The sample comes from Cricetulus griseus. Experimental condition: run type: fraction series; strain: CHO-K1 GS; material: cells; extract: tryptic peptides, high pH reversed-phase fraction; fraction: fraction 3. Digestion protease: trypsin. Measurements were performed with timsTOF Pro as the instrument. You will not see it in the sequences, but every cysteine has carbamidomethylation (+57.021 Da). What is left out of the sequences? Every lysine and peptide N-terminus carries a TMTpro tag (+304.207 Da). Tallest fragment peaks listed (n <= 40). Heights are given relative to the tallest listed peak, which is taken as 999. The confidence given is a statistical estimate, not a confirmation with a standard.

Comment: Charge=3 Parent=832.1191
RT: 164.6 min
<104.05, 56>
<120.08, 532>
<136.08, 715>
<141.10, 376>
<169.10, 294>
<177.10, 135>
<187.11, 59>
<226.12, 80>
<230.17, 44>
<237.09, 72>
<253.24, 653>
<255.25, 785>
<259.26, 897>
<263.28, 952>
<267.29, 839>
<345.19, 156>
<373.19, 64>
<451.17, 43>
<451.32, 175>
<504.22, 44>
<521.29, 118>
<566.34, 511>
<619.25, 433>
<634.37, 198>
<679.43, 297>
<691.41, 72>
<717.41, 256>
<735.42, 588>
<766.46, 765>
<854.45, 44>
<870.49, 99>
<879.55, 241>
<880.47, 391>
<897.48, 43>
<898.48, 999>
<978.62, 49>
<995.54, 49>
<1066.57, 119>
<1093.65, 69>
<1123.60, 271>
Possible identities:
- TDITYPAGFMDVISIDK - confident, 98%
Modified residues: only the fixed ones | Formula: C101[13C]14H182N20[15N]4O34S | Intensity explained: 62% | Precursor neutral mass: 2493.335 Da | Stretches of unproven order: T1-D2, F9-M10
Ions assigned: 104.05 Imm-M | 120.08 Imm-F | 136.08 Imm-Y | 141.10 int(PA-CO) | 169.10 int(PA) | 226.12 int(PAG) | 373.19 int(PAGF) | 451.17 int(GFMD) | 451.32 y1 | 521.29 b2 | 566.34 y2 | 619.25 int(PAGFMD) | 634.37 b3 | 679.43 y3 | 717.41 b4-H2O | 735.42 b4 | 766.46 y4 | 870.49 a5 | 879.55 y5 | 880.47 y13++ | 898.48 b5 | 978.62 y6 | 995.54 b6 | 1066.57 b7 | 1093.65 y7 | 1123.60 b8